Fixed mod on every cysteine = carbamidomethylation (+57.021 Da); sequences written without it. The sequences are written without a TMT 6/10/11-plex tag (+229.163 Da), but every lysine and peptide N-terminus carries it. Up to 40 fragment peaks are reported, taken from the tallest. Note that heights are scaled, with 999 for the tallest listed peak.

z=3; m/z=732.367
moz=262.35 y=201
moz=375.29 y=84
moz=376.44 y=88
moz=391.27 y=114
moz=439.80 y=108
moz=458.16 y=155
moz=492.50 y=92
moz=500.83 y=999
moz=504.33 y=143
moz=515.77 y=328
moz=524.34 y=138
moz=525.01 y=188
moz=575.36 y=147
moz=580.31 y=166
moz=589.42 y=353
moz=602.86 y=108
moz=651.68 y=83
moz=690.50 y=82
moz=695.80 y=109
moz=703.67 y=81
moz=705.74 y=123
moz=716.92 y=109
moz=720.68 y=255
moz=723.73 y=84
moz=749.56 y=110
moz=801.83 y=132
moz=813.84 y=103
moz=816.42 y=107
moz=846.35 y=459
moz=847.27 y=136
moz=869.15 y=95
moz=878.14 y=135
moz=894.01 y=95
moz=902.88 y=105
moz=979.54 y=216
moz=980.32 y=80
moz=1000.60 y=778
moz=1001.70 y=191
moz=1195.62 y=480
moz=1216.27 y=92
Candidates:
1. PMYQETSEPSLQALESR, probability 0.99
Modified residues: only the fixed ones; Monoisotopic mass: 2194.0779 Da; Matched intensity: 63%; Source protein: Aminoacyl tRNA synthase complex-interacting multifunctional protein 2 (Aimp2, Q8R3V2); Location: 2-18; Organism: Mus musculus; Order taken from the database: P1-Q4, S7-E8, P9-S10, L11-Q12, S16-R17
Peaks accounted for: 262.35: y2+, 391.27: y3+, 504.33: y4+, 575.36: y5+, 816.42: y7+, 1000.60: y9+, 500.83: y9++, 723.73: y13++, 749.56: b4+, 375.29: b4++, 439.80: b5++, 979.54: b6+, 1195.62: b8+, 690.50: b10++, 846.35: b13++, 902.88: b14++, 589.42: b8-H2O++, 894.01: b14-H2O++, 1001.70: y9+ M+1

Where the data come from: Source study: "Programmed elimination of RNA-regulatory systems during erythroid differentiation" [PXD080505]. Species in the dataset: Homo sapiens and Mus musculus. The sample: material: sorted blood reticulocytes; method: TMT multiplexed, SPS-MS3 with FAIMS; fraction: BPRP fraction 11. The enzyme used for digestion was trypsin. Note that fragmentation was by CID. Fragment masses are of low resolution, good to about 0.5 m/z.